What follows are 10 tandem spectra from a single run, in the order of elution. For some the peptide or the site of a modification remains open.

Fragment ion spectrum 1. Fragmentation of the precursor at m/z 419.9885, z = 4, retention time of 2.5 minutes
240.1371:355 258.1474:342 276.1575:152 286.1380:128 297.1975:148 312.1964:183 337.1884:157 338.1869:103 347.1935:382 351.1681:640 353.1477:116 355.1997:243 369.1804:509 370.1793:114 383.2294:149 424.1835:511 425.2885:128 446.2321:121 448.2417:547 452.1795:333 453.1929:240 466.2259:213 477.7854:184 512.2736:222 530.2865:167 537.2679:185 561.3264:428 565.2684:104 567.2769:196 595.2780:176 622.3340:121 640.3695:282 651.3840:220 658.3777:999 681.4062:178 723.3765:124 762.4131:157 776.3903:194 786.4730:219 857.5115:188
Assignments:
- 240.14: b2
- 258.15: y2-H2O
- 276.16: y2
- 337.19: internal KEP-H2O
- 347.19: y3
- 351.17: b3-H2O
- 355.20: internal KEP
- 369.18: b3
- 383.23: internal PLTA
- 425.29: internal KPAK
- 446.23: b8++
- 448.24: y4
- 466.23: b4
- 477.79: y9++
- 512.27: internal PLTAE
- 561.33: y5
- 567.28: a5
- 595.28: b5
- 640.37: y6-H2O
- 651.38: internal PEKPAK
- 658.38: y6
- 723.38: b6
- 786.47: y7
- 857.51: y8
Peptide call: E[Dehydrated]KEPEKPAKPLTAEK
Confidence: 50%
Lower-ranked matches: EKE[Dehydrated]PEKPAKPLTAEK (prob. 35%); EKEPE[Dehydrated]KPAKPLTAEK (prob. 5%)
Localization is not certain.
Protein: Stromal membrane-associated protein 1 (SMAP1, Q8IYB5)

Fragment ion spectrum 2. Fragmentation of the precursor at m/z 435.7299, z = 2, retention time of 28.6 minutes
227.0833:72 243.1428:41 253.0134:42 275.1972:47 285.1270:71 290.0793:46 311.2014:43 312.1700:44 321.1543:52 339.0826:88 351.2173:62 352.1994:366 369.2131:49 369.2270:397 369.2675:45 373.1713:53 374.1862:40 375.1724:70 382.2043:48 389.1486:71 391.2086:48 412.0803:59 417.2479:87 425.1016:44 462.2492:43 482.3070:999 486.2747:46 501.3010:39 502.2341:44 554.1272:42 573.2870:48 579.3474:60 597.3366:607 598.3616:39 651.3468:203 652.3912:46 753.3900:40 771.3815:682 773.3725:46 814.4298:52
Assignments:
- 290.08: internal C[Propionamide]D
- 351.22: y3-H2O
- 352.20: y3-NH3
- 369.23: y3
- 389.15: b3
- 482.31: y4
- 502.23: b4
- 597.34: y5
- 771.38: y6
Peptide call: VC[Propionamide]DIPPR
Confidence: 95%

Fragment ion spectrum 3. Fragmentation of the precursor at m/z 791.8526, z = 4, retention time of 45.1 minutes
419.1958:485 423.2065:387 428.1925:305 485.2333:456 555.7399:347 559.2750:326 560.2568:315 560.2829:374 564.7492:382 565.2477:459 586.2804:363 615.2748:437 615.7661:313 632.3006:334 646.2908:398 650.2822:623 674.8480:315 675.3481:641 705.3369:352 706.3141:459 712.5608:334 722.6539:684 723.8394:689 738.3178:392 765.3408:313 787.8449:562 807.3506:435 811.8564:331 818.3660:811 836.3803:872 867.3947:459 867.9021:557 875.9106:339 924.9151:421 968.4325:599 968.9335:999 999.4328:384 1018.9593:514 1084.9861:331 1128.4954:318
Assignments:
- 485.23: b5
- 559.28: y5
- 586.28: b6
- 674.85: y12-H3PO4++
- 722.65: y18+++
- 723.84: y12++
- 818.37: b8-H2O
- 836.38: b8
- 867.39: y14++
- 867.90: y14++ iso1
- 875.91: y15-H3PO4++
- 924.92: y15++
- 968.43: y16++
- 968.93: y16++ iso1
- 999.43: b9
- 1018.96: y17++
- 1128.50: b10
Peptide call: TPQASTYSYETSDLC[Propionamide]YTAEKKS[Phospho]PSEAR
Confidence: 50%
Lower-ranked matches: TPQASTYSYETSDLC[Propionamide]Y[Phospho]TAEKKSPSEAR (prob. 20%); TPQASTYSYETSDLC[Propionamide]YT[Phospho]AEKKSPSEAR (prob. 15%); anything else (prob. 15%)
Localization is not certain.
Protein: Microtubule-associated protein 1B (MAP1B, P46821)

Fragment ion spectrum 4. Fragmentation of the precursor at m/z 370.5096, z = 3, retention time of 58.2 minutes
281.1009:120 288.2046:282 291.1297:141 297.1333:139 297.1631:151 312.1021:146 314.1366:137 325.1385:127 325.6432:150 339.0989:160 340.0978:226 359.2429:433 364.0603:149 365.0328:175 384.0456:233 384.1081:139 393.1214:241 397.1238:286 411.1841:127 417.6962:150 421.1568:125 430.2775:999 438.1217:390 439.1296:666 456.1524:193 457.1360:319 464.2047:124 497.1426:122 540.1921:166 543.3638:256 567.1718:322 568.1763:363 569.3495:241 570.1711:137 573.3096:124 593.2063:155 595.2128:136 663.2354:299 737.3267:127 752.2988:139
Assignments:
- 288.20: y2
- 359.24: y3
- 430.28: y4
- 438.12: b4
- 543.36: y5
- 567.17: b5
Peptide call: ALEAELAALR with an iron(III) ion in place of three protons (+52.911 Da) (unlocalised)
Confidence: 90%
Protein: Alpha-internexin (INA, Q16352)

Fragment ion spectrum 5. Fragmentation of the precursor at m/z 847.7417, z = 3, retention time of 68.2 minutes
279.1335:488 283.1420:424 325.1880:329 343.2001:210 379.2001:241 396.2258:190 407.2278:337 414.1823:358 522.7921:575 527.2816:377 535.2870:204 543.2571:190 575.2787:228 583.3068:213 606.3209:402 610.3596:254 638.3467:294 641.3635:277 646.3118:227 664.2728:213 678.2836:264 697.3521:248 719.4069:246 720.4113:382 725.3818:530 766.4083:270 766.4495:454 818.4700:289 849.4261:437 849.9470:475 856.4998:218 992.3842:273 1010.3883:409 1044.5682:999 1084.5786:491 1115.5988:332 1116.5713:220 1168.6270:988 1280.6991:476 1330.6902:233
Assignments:
- 279.13: y2
- 407.23: y3
- 522.79: y9++
- 535.29: y4
- 606.32: y5
- 638.35: internal PEVLAQ
- 719.41: y6
- 766.41: y14++
- 818.47: y7
- 992.38: b10-H2O
- 1010.39: b10
- 1044.57: y9
- 1115.60: y10
Peptide call: GDVM[Oxidation]STAC[Propionamide]GTPGYVAPEVLAQKPY
Confidence: 90%
Protein: Calcium/calmodulin-dependent protein kinase type 1D (CAMK1D, Q8IU85)

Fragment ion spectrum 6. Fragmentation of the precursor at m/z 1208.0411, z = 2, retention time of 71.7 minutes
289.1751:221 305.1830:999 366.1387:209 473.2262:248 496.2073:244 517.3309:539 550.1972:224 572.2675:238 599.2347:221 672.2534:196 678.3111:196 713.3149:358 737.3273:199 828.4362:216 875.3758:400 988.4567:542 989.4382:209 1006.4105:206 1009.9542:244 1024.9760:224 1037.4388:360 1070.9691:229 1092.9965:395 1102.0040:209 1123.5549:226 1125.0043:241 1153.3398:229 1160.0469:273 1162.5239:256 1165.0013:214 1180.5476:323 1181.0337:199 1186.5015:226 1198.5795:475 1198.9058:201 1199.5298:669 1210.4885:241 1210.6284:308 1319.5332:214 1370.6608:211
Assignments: no assignments
Peptide call: unassigned

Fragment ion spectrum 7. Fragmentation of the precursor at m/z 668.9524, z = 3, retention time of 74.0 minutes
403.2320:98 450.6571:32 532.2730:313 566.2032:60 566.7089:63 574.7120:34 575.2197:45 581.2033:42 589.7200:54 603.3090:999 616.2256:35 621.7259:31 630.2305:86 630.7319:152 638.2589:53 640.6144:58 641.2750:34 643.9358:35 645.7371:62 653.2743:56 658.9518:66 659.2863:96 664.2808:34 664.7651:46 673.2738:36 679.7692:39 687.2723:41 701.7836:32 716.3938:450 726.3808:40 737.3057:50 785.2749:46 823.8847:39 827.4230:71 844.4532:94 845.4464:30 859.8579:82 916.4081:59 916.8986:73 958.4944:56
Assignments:
- 403.23: y3
- 532.27: y4
- 603.31: y5
- 716.39: y6
- 827.42: y7-NH3
- 844.45: y7
- 958.49: y8
Peptide call: SSLSSAQADFNQLAELDR with an iron(III) ion in place of three protons (+52.911 Da); the site is not settled
Confidence: 40%
Lower-ranked matches: anything else (prob. 60%)

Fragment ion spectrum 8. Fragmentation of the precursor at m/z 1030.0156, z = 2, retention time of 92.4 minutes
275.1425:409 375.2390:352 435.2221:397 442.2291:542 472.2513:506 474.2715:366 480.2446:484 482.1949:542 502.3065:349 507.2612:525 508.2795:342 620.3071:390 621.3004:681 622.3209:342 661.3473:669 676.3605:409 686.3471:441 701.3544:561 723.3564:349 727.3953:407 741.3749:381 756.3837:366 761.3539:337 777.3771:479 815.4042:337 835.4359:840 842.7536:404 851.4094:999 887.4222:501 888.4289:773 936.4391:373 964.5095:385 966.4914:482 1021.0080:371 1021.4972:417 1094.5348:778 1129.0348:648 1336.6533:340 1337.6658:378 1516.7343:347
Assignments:
- 435.22: b4
- 507.26: y4
- 621.30: y5
- 835.44: y7
- 851.41: b8
- 964.51: b9
- 966.49: y8
- 1021.01: precursor-NH3++
- 1094.53: y9
- 1336.65: y11
- 1337.67: y11 iso1
Peptide call: SFSLTSVELQMLTNSC[Propionamide]VK via the M+1 peak
Confidence: 90%
Protein: Breakpoint cluster region protein (BCR, P11274)

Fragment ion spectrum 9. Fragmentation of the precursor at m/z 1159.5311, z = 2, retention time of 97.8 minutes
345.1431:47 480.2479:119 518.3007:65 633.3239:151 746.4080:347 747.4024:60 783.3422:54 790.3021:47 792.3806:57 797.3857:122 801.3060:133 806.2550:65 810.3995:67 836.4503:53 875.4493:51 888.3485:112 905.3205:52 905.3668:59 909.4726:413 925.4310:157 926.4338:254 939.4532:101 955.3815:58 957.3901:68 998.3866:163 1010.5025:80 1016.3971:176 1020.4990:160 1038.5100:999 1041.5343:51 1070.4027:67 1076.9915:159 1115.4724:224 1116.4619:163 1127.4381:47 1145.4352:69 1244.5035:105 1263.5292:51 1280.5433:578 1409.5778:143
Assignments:
- 345.14: internal ESQ
- 480.25: y4
- 518.30: b5
- 633.32: b6
- 746.41: b7
- 783.34: y6
- 909.47: b8
- 955.38: y8
- 1020.50: b9-H2O
- 1038.51: b9
- 1070.40: y9
- 1263.53: y11-NH3
- 1280.54: y11
- 1409.58: y12
Peptide call: FVAISDLYEPIDDGC[Propionamide]ESQVF
Confidence: 90%
Protein: Rab GDP dissociation inhibitor alpha (GDI1, P31150)

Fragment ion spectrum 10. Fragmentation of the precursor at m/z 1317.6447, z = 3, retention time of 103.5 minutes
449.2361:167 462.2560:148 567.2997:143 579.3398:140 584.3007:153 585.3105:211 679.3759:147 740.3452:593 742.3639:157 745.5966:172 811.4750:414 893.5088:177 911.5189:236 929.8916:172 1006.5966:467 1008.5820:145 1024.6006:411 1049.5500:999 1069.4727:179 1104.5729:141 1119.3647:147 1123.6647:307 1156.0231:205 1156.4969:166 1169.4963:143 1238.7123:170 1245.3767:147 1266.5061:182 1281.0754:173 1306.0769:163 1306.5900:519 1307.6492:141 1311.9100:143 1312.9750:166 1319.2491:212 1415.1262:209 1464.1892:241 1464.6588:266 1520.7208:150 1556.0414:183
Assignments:
- 462.26: y4
- 584.30: b6
- 679.38: b7-H2O
- 740.35: y6
- 893.51: b9-H2O
- 911.52: b9
- 1006.60: b10-H2O
- 1024.60: b10
- 1049.55: y9
- 1123.66: b11
- 1156.02: y20++
- 1238.71: b12
- 1306.59: y23++
- 1520.72: y27++
Peptide call: EGGVQLLLTIVDTPGFGDAVDN[Deamidated]SNC[Propionamide]WQPVIDYIDSK
Confidence: 40%
Lower-ranked matches: EGGVQLLLTIVDTPGFGDAVDNSN[Deamidated]C[Propionamide]WQPVIDYIDSK (prob. 30%); EGGVQLLLTIVDTPGFGDAVDNSNC[Propionamide]WQ[Deamidated]PVIDYIDSK (prob. 10%); EGGVQLLLTIVDTPGFGDAVDNSNC[Propionamide]WQPVIDYIDSK via the M+1 peak (prob. 5%)
Protein: Septin-7 (SEPTIN7, Q16181)

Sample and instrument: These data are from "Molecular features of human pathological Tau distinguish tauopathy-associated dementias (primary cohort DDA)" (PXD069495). Species of origin: Homo sapiens. Pathological Tau was isolated from post-mortem brains of people with different tauopathies (Alzheimer disease, familial AD, chronic traumatic encephalopathy, corticobasal degeneration, Pick's disease, progressive supranuclear palsy, dementia with Lewy bodies) and healthy controls to map disease-specific post-translational modifications. This subset holds data-dependent acquisition runs of sarkosyl-insoluble Tau fractions from Alzheimer disease and chronic traumatic encephalopathy cases. Sample details: material: cerebral cortex; clinical group: chronic traumatic encephalopathy; extract: sarkosyl-insoluble fraction. Cleavage enzyme: trypsin. Instrument: timsTOF Pro.